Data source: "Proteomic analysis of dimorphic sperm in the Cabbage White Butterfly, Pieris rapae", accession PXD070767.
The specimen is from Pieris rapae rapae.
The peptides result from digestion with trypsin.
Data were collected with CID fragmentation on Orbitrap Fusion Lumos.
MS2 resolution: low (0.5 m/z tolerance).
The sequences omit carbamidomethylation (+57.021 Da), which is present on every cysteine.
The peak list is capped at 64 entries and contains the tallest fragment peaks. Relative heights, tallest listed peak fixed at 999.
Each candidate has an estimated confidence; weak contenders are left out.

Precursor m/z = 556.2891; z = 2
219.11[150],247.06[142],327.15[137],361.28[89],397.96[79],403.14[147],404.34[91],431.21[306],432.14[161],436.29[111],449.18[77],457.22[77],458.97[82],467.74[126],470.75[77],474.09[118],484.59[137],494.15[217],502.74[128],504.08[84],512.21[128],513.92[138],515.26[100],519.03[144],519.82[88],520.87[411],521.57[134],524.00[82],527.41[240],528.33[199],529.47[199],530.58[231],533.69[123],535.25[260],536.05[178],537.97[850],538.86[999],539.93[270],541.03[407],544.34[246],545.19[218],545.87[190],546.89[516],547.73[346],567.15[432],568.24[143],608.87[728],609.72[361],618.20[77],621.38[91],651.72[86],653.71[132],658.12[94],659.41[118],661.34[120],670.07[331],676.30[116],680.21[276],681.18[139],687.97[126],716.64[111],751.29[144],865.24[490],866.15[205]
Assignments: 219.11 = a(2), 247.06 = b(2), 361.28 = b(3), 436.29 = y(3), 546.89 = precursor-H2O++, 567.15 = y(4), 568.24 = y(4) isotope, 676.30 = b(6), 680.21 = y(5), 681.18 = y(5) isotope, 751.29 = y(6), 865.24 = y(7), 866.15 = y(7) isotope
Possible sequences:
1) VFNAIMNFR 0.99
Matched intensity: 22%; Bond coverage: 5 of 8; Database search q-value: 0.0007; From protein: Tr-type G domain-containing protein (PIBRA_LOCUS5827, A0A9P0TCH4); Protein positions: 286-294; Neutral mass: 1110.564 Da; Order taken from the database: V1-F2, N7-R9